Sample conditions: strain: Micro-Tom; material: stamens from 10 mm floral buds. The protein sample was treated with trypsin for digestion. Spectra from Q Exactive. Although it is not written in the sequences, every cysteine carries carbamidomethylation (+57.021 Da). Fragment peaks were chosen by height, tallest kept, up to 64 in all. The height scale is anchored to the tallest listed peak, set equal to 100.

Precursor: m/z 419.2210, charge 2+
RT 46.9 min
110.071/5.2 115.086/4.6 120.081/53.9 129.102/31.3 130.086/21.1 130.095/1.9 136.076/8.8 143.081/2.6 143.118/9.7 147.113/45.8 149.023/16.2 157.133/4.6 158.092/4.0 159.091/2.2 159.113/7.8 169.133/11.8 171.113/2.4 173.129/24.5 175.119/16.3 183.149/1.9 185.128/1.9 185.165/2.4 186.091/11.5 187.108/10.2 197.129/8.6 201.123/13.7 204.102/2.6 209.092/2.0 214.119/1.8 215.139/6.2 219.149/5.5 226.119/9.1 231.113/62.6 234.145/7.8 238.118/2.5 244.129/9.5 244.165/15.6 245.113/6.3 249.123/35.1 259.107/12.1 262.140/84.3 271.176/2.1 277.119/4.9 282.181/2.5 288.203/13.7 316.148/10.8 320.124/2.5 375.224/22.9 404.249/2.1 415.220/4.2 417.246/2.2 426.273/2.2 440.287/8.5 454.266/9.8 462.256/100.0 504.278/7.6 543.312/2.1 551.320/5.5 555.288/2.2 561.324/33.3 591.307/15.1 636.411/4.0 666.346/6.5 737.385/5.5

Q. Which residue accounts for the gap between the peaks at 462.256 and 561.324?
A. The gap equals 99.068 and corresponds to valine (V), which has a residue mass of 99.068.

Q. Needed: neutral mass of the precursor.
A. Result 836.427 Da; calc: (m/z − 1.00728) × 2.

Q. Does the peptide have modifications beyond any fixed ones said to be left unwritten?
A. No, there is none to report.

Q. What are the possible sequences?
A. EFVSLDK, fairly high; or EFVSIDK, very low
The sequence fits with Ile and with Leu.

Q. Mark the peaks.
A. y4 at 462.26, y2 at 262.14, imm. F at 120.08, y1 at 147.11, a2 at 249.12, y5 at 561.32, y1-H2O at 129.10, int(SL-CO) at 173.13, y3 at 375.22, y1-NH3 at 130.09, int(SL) at 201.12, b2-H2O at 259.11, int(SLD) at 316.15, int(VS) at 187.11, y2-H2O at 244.13, int(VS-CO) at 159.11, y2-NH3 at 245.11, b2 at 277.12, int(VSLD) at 415.22, y5-H2O at 543.31